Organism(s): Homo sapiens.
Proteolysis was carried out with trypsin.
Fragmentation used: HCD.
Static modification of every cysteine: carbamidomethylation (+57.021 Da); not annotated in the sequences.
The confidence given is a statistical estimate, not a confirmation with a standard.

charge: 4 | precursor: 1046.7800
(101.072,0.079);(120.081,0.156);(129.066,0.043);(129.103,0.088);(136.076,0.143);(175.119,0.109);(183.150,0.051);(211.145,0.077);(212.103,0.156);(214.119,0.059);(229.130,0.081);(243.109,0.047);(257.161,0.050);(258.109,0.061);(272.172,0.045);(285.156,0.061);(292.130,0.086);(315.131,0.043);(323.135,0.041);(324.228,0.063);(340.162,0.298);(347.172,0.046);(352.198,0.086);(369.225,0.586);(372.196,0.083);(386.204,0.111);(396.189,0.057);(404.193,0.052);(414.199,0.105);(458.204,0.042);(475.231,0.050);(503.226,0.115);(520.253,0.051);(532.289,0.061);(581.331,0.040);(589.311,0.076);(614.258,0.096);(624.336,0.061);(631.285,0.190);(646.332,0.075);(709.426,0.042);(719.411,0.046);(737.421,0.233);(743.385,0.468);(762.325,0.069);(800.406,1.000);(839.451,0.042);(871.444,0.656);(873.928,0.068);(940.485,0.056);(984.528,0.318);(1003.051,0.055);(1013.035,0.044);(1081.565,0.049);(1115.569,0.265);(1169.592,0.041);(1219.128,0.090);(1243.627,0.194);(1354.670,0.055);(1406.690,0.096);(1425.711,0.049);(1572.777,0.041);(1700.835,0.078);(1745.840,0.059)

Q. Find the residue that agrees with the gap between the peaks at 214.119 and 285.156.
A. The separation is 71.037, consistent with alanine (A) at residue mass 71.037.

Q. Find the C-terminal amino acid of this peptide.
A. Arginine, i.e. R.

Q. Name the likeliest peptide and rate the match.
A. GVGAEPLLPWNRM(ox)LQTQNAAFQPNQYQMLAGPGGYPPR (highly likely)

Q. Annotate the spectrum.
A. 101.072 Imm-Q, 120.081 Imm-F, 129.066 int(GA), 129.103 a2+, 136.076 Imm-Y, 175.119 y1+, 183.150 int(PL-CO), 211.145 int(PL), 212.103 int(PN), 214.119 b3+, 243.109 int(QN), 257.161 a4+, 258.109 int(GAE), 272.172 y2+, 285.156 b4+, 292.130 int(QY), 324.228 int(PLL), 340.162 int(QPN), 347.172 int(AFQ), 352.198 y3-NH3+, 369.225 y3+, 372.196 y7++, 386.204 a5+, 396.189 b5-H2O+, 404.193 int(NAAF), 414.199 b5+, 503.226 int(PNQY), 532.289 y4+, 589.311 y5+, 624.336 b7+, 631.285 int(PNQYQ), 646.332 y6+, 709.426 a8+, 719.411 b8-H2O+, 737.421 b8+, 743.385 y7+, 762.325 int(PNQYQM), 800.406 y8+, 871.444 y9+, 984.528 y10+, 1115.569 y11+, 1243.627 y12+, 1406.690 y13+, 1745.840 y16+

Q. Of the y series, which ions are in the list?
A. y1, y2, y3, y4, y5, y6, y7, y8, y9, y10, y11, y12, y13 and y16.

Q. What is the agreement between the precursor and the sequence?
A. Against the calculated m/z of 1046.7703, the error is +9.3 ppm.

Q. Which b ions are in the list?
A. b3, b4, b5, b7 and b8.